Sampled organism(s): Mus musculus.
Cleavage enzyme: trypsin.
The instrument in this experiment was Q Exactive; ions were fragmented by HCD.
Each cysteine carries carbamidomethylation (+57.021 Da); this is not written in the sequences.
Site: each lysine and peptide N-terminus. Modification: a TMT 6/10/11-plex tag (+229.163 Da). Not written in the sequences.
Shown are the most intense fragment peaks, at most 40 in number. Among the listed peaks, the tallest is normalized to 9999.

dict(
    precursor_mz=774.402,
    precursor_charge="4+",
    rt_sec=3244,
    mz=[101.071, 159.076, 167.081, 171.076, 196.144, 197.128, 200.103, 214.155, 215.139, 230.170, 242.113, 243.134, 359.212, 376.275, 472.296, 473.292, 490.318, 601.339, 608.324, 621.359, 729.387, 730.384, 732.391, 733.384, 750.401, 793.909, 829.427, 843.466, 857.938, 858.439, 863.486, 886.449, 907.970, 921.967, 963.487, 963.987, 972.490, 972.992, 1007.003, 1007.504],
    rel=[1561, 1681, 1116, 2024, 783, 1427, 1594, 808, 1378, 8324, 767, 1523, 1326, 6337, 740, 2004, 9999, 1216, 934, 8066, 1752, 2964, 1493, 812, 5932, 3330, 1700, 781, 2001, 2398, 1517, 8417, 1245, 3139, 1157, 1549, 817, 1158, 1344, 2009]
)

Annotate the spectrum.
376.275 y(1) +K
490.318 y(2) +N
359.212 b(1) +E
472.296 b(2) +L
601.339 b(3) +E
730.384 b(4) +E
843.466 b(5) +I
608.324 b(8)++ +SER
729.387 b(10)++ +LE
793.909 b(11)++ +E
829.427 b(12)++ +A
857.938 b(13)++ +G
886.449 b(14)++ +G
921.967 b(15)++ +A
972.490 b(16)++ +T
473.292 y(2)-NH3
963.487 b(16)-H2O++
1007.003 b(17)-H2O++
159.076 internal-SA
200.103 internal-AQ
215.139 internal-LE-CO
243.134 internal-LE
101.071 imm. Q
230.170 tag ion
858.439 b(13)++ isotope
963.987 b(16)-H2O++ isotope
972.992 b(16)++ isotope
1007.504 b(17)-H2O++ isotope

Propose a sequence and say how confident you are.
#1 ELEEISERLEEAGGATSAQVEM(+15.99)NK 90%